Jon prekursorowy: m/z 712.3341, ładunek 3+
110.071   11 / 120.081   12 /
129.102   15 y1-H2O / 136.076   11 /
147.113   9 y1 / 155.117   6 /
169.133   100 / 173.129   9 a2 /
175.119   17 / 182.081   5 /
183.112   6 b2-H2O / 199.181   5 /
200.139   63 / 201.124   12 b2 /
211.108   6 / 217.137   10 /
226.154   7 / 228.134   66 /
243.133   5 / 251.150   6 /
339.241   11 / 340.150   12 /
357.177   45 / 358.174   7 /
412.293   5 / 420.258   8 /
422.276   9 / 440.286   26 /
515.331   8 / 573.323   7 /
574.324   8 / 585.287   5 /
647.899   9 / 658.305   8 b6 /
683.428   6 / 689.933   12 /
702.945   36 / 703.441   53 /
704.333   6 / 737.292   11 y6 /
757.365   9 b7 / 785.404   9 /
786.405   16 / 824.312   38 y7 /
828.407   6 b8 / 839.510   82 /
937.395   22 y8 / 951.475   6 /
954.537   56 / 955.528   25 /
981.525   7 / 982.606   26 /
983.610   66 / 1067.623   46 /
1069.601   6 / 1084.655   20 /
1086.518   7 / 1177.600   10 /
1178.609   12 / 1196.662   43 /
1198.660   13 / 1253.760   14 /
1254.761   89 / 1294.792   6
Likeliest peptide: VTDVNEVAEQLLSSDNC(+57.02)NK
Probability correct: 90%
Cleavages seen: 8 of 18
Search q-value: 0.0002
Measured neutral mass: 2133.980 Da
Residues the ladder does not order: V1-T2, D3-E6, E9-L11, S14-N18

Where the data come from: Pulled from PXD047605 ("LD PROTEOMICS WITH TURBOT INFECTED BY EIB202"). The sample analysed here came from Scophthalmus maximus. Sample details: material: liver lipid droplets; time: 48 hours post-injection; treatment: PBS injection (control). Protease used: trypsin. Acquisition details: instrument Q Exactive HF, fragmentation HCD.